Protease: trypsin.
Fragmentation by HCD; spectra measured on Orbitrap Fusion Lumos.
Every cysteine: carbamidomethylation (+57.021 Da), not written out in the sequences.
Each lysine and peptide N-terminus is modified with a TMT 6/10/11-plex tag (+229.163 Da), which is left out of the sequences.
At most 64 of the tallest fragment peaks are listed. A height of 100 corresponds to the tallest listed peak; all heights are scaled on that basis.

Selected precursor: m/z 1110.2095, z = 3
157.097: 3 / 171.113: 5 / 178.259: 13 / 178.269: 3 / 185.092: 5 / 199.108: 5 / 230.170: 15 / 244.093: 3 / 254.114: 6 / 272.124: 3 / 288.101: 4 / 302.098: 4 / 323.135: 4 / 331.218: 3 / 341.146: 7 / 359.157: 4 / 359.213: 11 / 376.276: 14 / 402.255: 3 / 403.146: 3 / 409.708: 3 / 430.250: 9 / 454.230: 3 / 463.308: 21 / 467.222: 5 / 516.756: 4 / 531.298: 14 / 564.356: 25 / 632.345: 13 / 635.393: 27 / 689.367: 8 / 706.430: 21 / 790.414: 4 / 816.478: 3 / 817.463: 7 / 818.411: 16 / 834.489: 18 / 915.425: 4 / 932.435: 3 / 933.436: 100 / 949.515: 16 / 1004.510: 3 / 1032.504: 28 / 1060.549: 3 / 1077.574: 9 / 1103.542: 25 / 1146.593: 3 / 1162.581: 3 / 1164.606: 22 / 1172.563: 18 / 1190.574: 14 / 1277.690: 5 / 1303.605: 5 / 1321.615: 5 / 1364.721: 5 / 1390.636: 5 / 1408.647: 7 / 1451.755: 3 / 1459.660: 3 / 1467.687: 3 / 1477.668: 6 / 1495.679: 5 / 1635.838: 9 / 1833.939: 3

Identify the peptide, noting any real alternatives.
- EATTGEDVASMSSPTPSSSLSQDQAATSK, 0.99

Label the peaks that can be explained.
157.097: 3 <int SP-CO> / 171.113: 5 <int VA> / 178.259: 13 <?> / 178.269: 3 <?> / 185.092: 5 <int SP> / 199.108: 5 <int PT> / 230.170: 15 <whole tag> / 244.093: 3 <int QD> / 254.114: 6 <int SSP-H2O> / 272.124: 3 <int SSP> / 288.101: 4 <?> / 302.098: 4 <int GED> / 323.135: 4 <?> / 331.218: 3 <a1> / 341.146: 7 <?> / 359.157: 4 <int PSSS> / 359.213: 11 <b1> / 376.276: 14 <y1> / 402.255: 3 <a2> / 403.146: 3 <int TGED> / 409.708: 3 <?> / 430.250: 9 <b2> / 454.230: 3 <?> / 463.308: 21 <y2> / 467.222: 5 <?> / 516.756: 4 <?> / 531.298: 14 <b3> / 564.356: 25 <y3> / 632.345: 13 <b4> / 635.393: 27 <y4> / 689.367: 8 <b5> / 706.430: 21 <y5> / 790.414: 4 <a6> / 816.478: 3 <y6-H2O> / 817.463: 7 <y6-NH3> / 818.411: 16 <b6> / 834.489: 18 <y6> / 915.425: 4 <b7-H2O> / 932.435: 3 <?> / 933.436: 100 <b7> / 949.515: 16 <y7> / 1004.510: 3 <y18²⁺> / 1032.504: 28 <b8> / 1060.549: 3 <y8-NH3> / 1077.574: 9 <y8> / 1103.542: 25 <b9> / 1146.593: 3 <y9-H2O> / 1162.581: 3 <a10> / 1164.606: 22 <y9> / 1172.563: 18 <b10-H2O> / 1190.574: 14 <b10> / 1277.690: 5 <y10> / 1303.605: 5 <b11-H2O> / 1321.615: 5 <b11> / 1364.721: 5 <y11> / 1390.636: 5 <b12-H2O> / 1408.647: 7 <b12> / 1451.755: 3 <y12> / 1459.660: 3 <?> / 1467.687: 3 <a13> / 1477.668: 6 <b13-H2O> / 1495.679: 5 <b13> / 1635.838: 9 <y14> / 1833.939: 3 <y16>

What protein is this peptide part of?
LIM domain only protein 7 (H671_1g3086, A0A061IHK7), residues 1000 to 1028 (other genes whose proteins hold it: 4).

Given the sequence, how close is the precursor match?
The computed m/z is 1110.2083; the error is therefore +1.1 ppm.

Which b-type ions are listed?
b1, b2, b3, b4, b5, b6, b7, b8, b9, b10, b11, b12 and b13.